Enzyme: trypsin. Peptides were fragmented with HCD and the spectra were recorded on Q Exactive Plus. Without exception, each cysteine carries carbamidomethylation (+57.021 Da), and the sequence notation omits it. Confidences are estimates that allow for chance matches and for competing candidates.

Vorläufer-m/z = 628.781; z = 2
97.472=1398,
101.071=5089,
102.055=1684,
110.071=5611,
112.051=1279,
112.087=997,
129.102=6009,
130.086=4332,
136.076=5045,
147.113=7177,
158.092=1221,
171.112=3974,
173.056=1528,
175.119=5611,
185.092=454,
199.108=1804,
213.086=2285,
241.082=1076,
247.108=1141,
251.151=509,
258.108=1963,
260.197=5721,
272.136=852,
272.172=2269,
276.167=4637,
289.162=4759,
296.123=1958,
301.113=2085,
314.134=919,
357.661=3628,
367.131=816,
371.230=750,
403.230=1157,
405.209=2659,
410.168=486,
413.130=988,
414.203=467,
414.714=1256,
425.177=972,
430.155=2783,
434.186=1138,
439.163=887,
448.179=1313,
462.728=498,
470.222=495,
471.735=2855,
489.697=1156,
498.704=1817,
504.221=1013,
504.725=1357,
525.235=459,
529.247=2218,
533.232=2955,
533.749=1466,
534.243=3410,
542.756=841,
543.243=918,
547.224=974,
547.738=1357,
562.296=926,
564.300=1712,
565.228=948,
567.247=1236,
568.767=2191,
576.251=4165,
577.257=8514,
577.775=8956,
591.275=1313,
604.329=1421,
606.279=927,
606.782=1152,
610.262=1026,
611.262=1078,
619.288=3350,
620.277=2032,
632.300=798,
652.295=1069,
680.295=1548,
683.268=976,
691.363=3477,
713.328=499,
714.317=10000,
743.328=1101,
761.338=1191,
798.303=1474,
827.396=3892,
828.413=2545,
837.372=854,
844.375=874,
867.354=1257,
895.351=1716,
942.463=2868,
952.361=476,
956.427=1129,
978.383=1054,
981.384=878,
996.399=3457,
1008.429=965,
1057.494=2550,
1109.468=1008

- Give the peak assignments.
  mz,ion
175.12,y1
276.17,y2
405.21,y3
577.26,y5
714.32,y6
357.66,y6++
827.40,y7
414.20,y7++
956.43,y8
542.76,y9++
173.06,b2
301.11,b3
430.16,b4
543.24,b5
680.30,b6
981.38,b9
158.09,y1-NH3
533.75,y9-H2O++
534.24,y9-NH3++
413.13,b4-NH3
525.24,b5-H2O
101.07,imm(Q)
102.06,imm(E)
110.07,imm(H)
112.09,imm(R-NH3)

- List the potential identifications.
  GDQELHGDQ(deam)TR
Estimated confidence: almost certain, 99%

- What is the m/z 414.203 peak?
  The peak at m/z 414.203 is the ion y7++, which here means the last 7 residues (LHGDQTR), charge 2+.

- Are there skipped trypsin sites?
  No site was missed.

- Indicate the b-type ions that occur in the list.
  b2, b3, b4, b5, b6 and b9.

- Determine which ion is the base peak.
  mz=714.317; ion=y6; description=the last 6 residues (HGDQTR), charge 1+